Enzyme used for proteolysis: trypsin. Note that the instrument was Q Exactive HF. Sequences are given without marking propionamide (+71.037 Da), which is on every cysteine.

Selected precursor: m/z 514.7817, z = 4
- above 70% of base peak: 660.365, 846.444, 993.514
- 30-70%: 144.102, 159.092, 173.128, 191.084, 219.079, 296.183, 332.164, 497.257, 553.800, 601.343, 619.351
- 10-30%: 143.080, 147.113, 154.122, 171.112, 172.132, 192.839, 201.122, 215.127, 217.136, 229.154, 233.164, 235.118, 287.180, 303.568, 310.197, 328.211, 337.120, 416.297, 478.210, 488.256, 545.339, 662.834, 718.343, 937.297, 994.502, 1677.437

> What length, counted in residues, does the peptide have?
It has 17 residues.

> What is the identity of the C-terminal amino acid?
It is lysine (K).

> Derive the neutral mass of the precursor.
The m/z less the proton mass (1.00728), all multiplied by 4, is 2055.098 Da.

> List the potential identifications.
LGPHTILSMLFWDELRK
Estimated confidence: 0.99

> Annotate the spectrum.
147.11 y1; 159.09 imm W; 171.11 b2; 173.13 internal LS-CO; 191.08 internal SM-CO; 201.12 internal LS; 219.08 internal SM; 235.12 internal PH; 332.16 internal LSM; 416.30 y3; 488.26 b5-H2O; 497.26 y7(2+); 545.34 y4; 553.80 y8(2+); 601.34 b6-H2O; 619.35 b6; 660.37 y5; 662.83 y10(2+); 846.44 y6; 993.51 y7

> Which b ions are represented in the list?
b2 and b6.

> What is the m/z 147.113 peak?
The signal at m/z 147.113 corresponds to y1, namely the last residue (K), charge 1+.

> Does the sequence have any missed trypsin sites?
1, after R16.